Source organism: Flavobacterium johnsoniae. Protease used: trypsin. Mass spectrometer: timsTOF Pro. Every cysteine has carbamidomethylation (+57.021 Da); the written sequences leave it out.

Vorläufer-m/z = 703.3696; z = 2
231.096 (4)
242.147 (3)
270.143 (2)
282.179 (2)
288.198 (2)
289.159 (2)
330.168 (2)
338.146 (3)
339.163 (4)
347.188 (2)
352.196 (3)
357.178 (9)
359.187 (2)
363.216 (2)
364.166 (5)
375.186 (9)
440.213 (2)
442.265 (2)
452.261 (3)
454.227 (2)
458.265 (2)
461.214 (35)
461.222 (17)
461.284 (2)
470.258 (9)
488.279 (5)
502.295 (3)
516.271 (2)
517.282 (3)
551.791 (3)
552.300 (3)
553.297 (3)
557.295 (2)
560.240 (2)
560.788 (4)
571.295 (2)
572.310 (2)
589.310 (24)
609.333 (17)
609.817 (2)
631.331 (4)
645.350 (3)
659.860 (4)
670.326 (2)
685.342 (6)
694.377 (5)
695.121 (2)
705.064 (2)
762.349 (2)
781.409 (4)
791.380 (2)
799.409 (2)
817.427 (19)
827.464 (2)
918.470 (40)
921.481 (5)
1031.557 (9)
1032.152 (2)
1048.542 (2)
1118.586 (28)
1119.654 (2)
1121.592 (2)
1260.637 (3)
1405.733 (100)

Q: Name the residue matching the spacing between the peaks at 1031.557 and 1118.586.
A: Delta = 87.029; match: serine (S) (residue mass 87.032).

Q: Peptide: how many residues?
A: The peptide has 13 residues.

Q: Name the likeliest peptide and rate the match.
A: STVSITDIKPCGK
Match confidence: near certain

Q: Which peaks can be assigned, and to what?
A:
b3-H2O: 270.143
int. ITD: 330.168
b4-H2O: 357.178
y3: 364.166
b4: 375.186
y4: 461.214
b5-H2O: 470.258
b5: 488.279
b6: 589.310
y11^2: 609.333
y12^2: 659.860
p-H2O^2: 694.377
b8-H2O: 799.409
b8: 817.427
y8: 918.470
y9: 1031.557
y10: 1118.586
p: 1405.733

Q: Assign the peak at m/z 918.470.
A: The peak at m/z 918.470 comes from y8, that is, the last 8 residues (TDIKPCGK), charge 1+.